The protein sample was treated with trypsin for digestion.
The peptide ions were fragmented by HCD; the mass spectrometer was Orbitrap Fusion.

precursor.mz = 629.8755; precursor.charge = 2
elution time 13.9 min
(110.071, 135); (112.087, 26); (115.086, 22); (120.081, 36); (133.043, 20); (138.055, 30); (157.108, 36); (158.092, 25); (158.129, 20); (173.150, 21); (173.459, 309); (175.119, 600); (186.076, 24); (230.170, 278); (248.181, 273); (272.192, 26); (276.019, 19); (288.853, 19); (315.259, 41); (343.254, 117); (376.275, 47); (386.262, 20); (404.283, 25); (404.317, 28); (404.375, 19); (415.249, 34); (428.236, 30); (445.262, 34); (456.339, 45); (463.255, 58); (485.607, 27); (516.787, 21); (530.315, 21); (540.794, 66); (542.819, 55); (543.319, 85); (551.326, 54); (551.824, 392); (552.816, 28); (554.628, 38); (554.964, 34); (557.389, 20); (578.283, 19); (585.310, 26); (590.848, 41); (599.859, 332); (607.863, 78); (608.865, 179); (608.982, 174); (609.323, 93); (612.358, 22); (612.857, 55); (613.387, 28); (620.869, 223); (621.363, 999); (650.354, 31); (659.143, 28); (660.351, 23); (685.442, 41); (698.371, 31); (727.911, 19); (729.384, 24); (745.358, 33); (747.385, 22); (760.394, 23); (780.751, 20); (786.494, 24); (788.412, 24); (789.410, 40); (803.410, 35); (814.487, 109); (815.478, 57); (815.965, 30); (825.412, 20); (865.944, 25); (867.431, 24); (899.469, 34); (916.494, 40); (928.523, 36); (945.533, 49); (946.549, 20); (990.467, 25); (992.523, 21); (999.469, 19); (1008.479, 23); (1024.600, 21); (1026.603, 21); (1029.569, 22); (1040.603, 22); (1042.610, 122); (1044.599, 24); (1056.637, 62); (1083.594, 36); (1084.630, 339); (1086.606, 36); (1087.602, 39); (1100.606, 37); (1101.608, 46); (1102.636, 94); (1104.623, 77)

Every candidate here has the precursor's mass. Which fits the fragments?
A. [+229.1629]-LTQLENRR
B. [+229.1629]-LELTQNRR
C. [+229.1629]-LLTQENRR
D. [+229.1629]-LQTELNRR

The answer is C. Looking at matched b and y ions, we get 9 for A, 8 for B, 12 for C and 8 for D.

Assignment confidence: very strong
What each peak is: {"112.087": "Imm-R-NH3", "157.108": "y1-H2O+", "158.092": "y1-NH3+", "175.119": "y1+", "230.170": "tag ion", "315.259": "a1+", "343.254": "b1+", "428.236": "y3-NH3+", "445.262": "y3+", "456.339": "b2+", "542.819": "b7++", "557.389": "b3+", "620.869": "precursor-H2O++", "621.363": "precursor-NH3++", "685.442": "b4+", "786.494": "a5+", "803.410": "y6+", "814.487": "b5+", "899.469": "y7-NH3+", "916.494": "y7+", "928.523": "b6+", "1056.637": "a7+", "1084.630": "b7+"}